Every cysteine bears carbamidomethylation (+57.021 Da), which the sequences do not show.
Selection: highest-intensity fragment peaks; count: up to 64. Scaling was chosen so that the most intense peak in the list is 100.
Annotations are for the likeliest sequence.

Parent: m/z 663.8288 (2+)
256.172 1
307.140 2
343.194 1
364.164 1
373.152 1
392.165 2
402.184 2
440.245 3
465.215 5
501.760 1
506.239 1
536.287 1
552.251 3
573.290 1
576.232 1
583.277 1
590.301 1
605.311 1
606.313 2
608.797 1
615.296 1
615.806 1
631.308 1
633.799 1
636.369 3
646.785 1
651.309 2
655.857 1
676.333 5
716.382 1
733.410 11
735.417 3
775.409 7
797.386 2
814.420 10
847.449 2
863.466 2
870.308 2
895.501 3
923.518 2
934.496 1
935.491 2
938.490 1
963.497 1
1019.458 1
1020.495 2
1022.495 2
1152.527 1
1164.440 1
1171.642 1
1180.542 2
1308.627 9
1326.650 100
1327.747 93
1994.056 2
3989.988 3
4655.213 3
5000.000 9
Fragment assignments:
* 307.140 = y2 +CK
* 364.164 = y3 +G
* 465.215 = y4 +T
* 552.251 = y5 +S
* 651.309 = y6 +V
* 506.239 = b4
* 605.311 = b5 +V
* 676.333 = b6 +A
* 775.409 = b7 +V
* 963.497 = b9 +ST
* 1020.495 = b10 +G
* 1180.542 = b11 +C
* 1152.527 = y11-H2O
* 501.760 = b10-H2O^2
* 935.491 = a9
* 1326.650 = parent
Peptide matches:
#1 RAYDVAVSTGCK, 0.90
Elemental formula: C55H91N17O19S
Precursor mass error: +2.5 ppm
Explained intensity: 41%
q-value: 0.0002
Observed mass: 1325.643 Da
Order taken from the database: R1-D4

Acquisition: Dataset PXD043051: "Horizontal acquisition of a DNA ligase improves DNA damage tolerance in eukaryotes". The sample was taken from Adineta vaga. Sample details: material: whole animal soluble protein extract. Proteins were digested with trypsin. Tandem mass spectra were obtained on timsTOF Pro.